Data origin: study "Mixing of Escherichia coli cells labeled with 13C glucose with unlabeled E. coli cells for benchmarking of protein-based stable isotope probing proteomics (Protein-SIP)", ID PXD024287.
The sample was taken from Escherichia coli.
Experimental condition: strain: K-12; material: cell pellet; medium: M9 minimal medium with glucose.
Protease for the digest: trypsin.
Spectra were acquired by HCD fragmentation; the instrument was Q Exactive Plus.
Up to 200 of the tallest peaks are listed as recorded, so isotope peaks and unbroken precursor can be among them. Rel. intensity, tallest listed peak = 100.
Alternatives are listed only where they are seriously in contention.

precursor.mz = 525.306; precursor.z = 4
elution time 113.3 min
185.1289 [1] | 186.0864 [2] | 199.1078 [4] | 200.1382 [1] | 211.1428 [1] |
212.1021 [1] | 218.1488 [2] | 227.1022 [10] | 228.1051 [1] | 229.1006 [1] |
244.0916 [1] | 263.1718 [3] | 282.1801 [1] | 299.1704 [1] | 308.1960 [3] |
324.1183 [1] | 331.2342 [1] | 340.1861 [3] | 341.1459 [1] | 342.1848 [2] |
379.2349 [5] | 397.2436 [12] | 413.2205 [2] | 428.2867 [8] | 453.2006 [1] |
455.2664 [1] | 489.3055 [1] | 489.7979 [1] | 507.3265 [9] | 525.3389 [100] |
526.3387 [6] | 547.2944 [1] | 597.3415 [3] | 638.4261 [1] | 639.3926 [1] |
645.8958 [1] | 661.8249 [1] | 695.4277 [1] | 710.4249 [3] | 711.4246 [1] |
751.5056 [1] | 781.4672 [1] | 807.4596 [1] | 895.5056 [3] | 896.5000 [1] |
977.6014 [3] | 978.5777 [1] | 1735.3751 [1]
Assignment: APMILALANPEPEILPPLAK
Confidence in the match: almost certain, 99%
Mods: none
Formula: C98H164N22O26S
Monoisotopic mass: 2097.1908 Da
Share of listed intensity explained: 25%
Bond coverage: 12 of 19
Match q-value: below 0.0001
Order taken from the database: A1-I4, L5-A6, P10-E11, P12-E13, A19-K20
Annotation:
- 200.1382: y2-H2O
- 218.1488: y2
- 263.1718: y5++
- 282.1801: int PLA
- 299.1704: int LAN
- 308.1960: int LPP
- 331.2342: y3
- 340.1861: int PEI
- 341.1459: int NPE
- 342.1848: int PMI
- 379.2349: int PPLA
- 413.2205: b4
- 428.2867: y4
- 453.2006: int PEPE
- 455.2664: int PMIL
- 489.3055: y9++
- 597.3415: b6
- 638.4261: y6
- 639.3926: int PMILAL
- 710.4249: b7
- 711.4246: b7 13C
- 751.5056: y7
- 781.4672: b8
- 895.5056: b9
- 977.6014: y9